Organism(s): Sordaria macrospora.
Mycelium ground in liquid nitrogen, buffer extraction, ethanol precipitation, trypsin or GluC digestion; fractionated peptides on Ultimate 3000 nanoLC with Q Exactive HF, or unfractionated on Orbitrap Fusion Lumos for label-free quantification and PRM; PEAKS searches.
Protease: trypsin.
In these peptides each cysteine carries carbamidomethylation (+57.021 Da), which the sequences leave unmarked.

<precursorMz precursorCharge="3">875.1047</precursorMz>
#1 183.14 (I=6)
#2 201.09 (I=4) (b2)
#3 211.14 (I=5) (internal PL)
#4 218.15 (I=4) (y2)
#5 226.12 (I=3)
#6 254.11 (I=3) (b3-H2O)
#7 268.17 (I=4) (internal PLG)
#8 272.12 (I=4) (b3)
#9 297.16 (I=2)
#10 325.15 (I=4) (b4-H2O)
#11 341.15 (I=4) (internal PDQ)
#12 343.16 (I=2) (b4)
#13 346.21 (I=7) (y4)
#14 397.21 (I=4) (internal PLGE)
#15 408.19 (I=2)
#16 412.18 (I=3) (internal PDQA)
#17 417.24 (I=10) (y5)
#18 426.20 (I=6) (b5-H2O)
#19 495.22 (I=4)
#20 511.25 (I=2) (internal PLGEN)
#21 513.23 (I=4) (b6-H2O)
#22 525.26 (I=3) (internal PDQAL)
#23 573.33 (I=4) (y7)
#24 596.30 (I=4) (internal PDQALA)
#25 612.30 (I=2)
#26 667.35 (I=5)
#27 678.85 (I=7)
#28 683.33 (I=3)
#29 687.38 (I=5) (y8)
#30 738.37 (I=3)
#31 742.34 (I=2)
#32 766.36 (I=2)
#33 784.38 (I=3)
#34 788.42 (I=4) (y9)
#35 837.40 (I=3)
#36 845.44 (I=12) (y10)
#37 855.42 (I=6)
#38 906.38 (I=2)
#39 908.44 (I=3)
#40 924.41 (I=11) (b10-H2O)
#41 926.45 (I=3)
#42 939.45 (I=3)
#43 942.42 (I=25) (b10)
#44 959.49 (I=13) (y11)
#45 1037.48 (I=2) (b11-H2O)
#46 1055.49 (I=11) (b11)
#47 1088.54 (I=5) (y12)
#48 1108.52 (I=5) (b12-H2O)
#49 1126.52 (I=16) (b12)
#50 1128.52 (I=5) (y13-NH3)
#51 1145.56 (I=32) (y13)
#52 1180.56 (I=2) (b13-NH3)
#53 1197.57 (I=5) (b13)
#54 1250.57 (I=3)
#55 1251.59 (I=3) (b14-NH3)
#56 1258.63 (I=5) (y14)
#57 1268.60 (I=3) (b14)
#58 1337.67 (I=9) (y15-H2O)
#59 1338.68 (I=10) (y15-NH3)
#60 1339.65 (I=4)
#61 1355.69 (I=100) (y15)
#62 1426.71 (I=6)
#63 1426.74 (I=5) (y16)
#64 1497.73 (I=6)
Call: EAAATSPDQALAAAPLGENGTNGVAGAAK, 99%
Formula: C109H179N33O42
Calculated monoisotopic mass: 2622.2885 Da
Precursor mass error: +1.4 ppm
Bond coverage: 19 of 28
Protein: Uncharacterized protein (SMACR_08579, A0A8S8ZXX0)
Residues: 211-239
Residues whose order the peaks leave open: E1-A2, T5-A10, G23-V24, G26-A27, A28-K29